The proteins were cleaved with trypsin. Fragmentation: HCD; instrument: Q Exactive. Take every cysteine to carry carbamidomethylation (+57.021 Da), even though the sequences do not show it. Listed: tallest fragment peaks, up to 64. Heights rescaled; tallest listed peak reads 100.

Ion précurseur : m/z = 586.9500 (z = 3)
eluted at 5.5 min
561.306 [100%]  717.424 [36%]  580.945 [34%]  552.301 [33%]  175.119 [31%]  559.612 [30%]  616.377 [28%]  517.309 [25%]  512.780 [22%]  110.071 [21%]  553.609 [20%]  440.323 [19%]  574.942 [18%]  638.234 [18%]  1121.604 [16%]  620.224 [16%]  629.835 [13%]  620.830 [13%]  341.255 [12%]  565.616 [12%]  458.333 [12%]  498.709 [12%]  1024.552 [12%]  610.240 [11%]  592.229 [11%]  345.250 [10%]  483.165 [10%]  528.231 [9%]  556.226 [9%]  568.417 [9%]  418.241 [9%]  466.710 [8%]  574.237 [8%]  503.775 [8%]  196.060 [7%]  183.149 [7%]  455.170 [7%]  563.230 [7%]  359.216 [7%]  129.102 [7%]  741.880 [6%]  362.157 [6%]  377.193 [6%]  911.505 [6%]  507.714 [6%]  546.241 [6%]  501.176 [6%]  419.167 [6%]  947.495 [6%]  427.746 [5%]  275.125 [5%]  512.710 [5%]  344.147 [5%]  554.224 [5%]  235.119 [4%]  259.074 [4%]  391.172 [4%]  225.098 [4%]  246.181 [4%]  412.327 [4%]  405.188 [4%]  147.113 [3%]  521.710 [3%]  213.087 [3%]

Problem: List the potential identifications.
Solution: EM[Oxidation]SHHPP[Oxidation]GHTVVKDR (prob. 90%)

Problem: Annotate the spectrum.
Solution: 110.071 (imm H), 175.119 (y1), 213.087 (b2-CH4SO), 225.098 (internal-SH), 235.119 (internal-HP), 259.074 (b2-H2O), 275.125 (internal-HH), 344.147 (internal-SHH-H2O), 359.216 (y6 2+), 362.157 (internal-SHH), 405.188 (internal-HPP[Oxidation]G), 418.241 (y3), 427.746 (y7 2+), 483.165 (b4-H2O), 501.176 (b4), 503.775 (y9-H2O 2+), 512.710 (b9-H2O 2+), 512.780 (y9 2+), 517.309 (y4), 521.710 (b9 2+), 552.301 (y10-H2O 2+), 561.306 (y10 2+), 563.230 (b10-H2O 2+), 565.616 (precursor-CH4SO 3+), 574.237 (b5-CH4SO), 580.945 (precursor-H2O 3+), 610.240 (a5), 616.377 (y5), 620.224 (b5-H2O), 620.830 (y11-H2O 2+), 629.835 (y11 2+), 638.234 (b5), 717.424 (y6), 741.880 (y13 2+), 911.505 (y8), 1024.552 (y9), 1121.604 (y10)

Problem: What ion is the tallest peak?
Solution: The ion at m/z 561.306 is y10 2+, corresponding to the last 10 residues (PPGHTVVKDR), charge 2+.

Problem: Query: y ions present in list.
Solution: y1, y3, y4, y5, y6, y7, y8, y9, y10, y11 and y13.